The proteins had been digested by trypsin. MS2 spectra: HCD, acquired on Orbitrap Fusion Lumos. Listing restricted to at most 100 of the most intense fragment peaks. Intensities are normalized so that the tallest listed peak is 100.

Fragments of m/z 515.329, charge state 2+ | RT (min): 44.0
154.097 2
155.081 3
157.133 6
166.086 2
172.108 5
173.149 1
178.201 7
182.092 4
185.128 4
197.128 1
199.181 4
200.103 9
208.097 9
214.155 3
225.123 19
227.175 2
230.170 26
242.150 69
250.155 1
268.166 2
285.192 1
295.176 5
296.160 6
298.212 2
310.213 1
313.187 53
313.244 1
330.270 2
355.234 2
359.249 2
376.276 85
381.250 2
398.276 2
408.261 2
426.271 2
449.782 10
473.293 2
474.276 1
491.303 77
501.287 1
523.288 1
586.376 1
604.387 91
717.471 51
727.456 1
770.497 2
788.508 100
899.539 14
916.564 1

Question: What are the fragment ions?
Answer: AL-CO internal = 157.133; QA-CO internal = 172.108; AL internal = 185.128; LL-CO internal = 199.181; QA internal = 200.103; a2 = 214.155; b2-NH3 = 225.123; LL internal = 227.175; intact tag = 230.170; b2 = 242.150; a3 = 285.192; b3-H2O = 295.176; b3-NH3 = 296.160; ALL internal = 298.212; b3 = 313.187; y1-NH3 = 359.249; y1 = 376.276; a4 = 398.276; b4-H2O = 408.261; b4 = 426.271; y6-H2O^2 = 449.782; y2-H2O = 473.293; y2-NH3 = 474.276; y2 = 491.303; y3-H2O = 586.376; y3 = 604.387; y4 = 717.471; y5-H2O = 770.497; y5 = 788.508; y6-NH3 = 899.539; y6 = 916.564

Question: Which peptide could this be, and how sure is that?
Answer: IQALLDK[+229.1629], confident, 99%